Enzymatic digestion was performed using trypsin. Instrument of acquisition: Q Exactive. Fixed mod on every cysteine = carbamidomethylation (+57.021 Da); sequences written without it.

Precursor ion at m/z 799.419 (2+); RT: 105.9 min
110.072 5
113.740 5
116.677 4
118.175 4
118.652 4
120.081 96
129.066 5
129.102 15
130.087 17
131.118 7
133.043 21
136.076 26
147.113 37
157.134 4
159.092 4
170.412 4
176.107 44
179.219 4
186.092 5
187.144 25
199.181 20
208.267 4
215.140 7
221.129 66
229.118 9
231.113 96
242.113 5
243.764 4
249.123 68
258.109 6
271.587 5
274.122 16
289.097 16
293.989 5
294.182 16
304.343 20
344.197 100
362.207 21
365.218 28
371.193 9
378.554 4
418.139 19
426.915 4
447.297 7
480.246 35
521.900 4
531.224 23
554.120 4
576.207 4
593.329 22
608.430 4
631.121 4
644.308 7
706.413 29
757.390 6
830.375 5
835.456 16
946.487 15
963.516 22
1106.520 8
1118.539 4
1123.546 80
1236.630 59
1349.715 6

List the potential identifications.
1) FTILCQELLDAFK (confidence 99%)

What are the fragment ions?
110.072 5 ?
113.740 5 ?
116.677 4 ?
118.175 4 ?
118.652 4 ?
120.081 96 imm. F
129.066 5 ?
129.102 15 y1-H2O
130.087 17 y1-NH3
131.118 7 ?
133.043 21 imm. C(cam)
136.076 26 ?
147.113 37 y1
157.134 4 ?
159.092 4 ?
170.412 4 ?
176.107 44 ?
179.219 4 ?
186.092 5 ?
187.144 25 TI-CO internal
199.181 20 ?
208.267 4 ?
215.140 7 TI internal
221.129 66 a2
229.118 9 LD internal
231.113 96 b2-H2O
242.113 5 ?
243.764 4 ?
249.123 68 b2
258.109 6 QE internal
271.587 5 ?
274.122 16 LC internal
289.097 16 CQ internal
293.989 5 ?
294.182 16 y2
304.343 20 ?
344.197 100 b3-H2O
362.207 21 b3
365.218 28 y3
371.193 9 QEL internal
378.554 4 ?
418.139 19 CQE internal
426.915 4 ?
447.297 7 ?
480.246 35 y4
521.900 4 ?
531.224 23 LCQE internal
554.120 4 ?
576.207 4 ?
593.329 22 y5
608.430 4 ?
631.121 4 ?
644.308 7 ?
706.413 29 y6
757.390 6 ?
830.375 5 ?
835.456 16 y7
946.487 15 y8-NH3
963.516 22 y8
1106.520 8 y9-NH3
1118.539 4 ?
1123.546 80 y9
1236.630 59 y10
1349.715 6 y11